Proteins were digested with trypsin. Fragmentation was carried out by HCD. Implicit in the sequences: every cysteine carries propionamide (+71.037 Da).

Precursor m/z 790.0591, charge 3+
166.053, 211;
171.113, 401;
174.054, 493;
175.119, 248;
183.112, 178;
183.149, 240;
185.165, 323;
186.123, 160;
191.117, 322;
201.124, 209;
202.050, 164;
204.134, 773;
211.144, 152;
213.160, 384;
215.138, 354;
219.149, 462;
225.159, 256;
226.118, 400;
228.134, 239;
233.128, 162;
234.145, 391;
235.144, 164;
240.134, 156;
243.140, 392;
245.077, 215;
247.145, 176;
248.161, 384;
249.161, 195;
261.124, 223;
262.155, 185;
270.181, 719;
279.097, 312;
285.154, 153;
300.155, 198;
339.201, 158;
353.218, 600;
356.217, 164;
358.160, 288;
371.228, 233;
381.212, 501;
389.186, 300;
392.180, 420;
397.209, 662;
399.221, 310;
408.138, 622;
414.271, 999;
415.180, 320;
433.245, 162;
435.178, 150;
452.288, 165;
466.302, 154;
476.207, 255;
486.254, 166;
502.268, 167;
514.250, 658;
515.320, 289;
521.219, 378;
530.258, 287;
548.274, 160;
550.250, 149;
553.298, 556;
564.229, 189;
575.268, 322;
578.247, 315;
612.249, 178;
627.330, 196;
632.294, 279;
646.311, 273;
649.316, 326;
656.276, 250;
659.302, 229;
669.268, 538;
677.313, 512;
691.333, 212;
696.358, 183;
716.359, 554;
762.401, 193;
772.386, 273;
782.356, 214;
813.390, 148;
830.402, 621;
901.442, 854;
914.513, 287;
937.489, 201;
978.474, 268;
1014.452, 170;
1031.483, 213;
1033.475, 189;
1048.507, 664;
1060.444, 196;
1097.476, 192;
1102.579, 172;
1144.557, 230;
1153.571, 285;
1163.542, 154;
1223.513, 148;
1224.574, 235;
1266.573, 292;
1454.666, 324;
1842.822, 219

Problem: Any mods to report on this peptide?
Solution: Yes (dioxidation on W11).

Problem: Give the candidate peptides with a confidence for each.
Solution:
#1 IGINKPYQSTW(+31.99)FANYGVYSK - 90%

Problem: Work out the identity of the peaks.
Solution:
234.145: y2+
397.209: y3+
553.298: y5+
716.359: y6+
830.402: y7+
901.442: y8+
1048.507: y9+
1266.573: y10+
1454.666: y12+
1842.822: y15+
171.113: b2+
914.513: b8+
1102.579: b10+
813.390: y7-NH3+
1031.483: y9-NH3+
381.212: b4-NH3+
285.154: internal GIN